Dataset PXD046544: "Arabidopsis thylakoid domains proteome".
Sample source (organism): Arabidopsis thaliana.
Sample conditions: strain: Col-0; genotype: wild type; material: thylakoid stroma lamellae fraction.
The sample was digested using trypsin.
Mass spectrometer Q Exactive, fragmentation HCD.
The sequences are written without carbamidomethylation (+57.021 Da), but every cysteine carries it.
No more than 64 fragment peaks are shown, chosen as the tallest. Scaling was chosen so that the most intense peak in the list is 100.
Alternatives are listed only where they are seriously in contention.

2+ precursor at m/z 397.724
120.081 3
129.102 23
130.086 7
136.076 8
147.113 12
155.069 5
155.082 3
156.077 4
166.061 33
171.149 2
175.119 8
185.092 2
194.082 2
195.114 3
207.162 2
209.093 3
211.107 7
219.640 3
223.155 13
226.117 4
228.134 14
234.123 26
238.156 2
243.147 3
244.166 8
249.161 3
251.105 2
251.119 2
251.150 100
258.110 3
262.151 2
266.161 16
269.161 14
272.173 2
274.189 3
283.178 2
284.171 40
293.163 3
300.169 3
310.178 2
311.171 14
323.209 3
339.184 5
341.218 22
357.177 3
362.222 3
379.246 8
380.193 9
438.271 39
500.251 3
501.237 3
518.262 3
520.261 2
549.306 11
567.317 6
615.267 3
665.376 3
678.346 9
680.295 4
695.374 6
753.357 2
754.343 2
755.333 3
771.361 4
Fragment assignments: 147.113 (y(1) +K); 244.166 (y(2) +P); 341.218 (y(3) +P); 438.271 (y(4) +P); 219.640 (y(4)^2+); 567.317 (y(5) +E); 695.374 (y(6) +Q); 228.134 (b(2) +VQ); 357.177 (b(3) +E); 129.102 (y(1)-18); 130.086 (y(1)-17); 323.209 (y(3)-18); 549.306 (y(5)-18); 678.346 (y(6)-17); 339.184 (y(6)-18^2+); 211.107 (b(2)-17)
Peptide candidates:
1. VQEPPPK [99%]
Theoretical neutral mass: 793.4334 Da
Matched intensity: 31%
Cleavages seen: 6 of 6
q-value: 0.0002
Order not shown by the fragments: none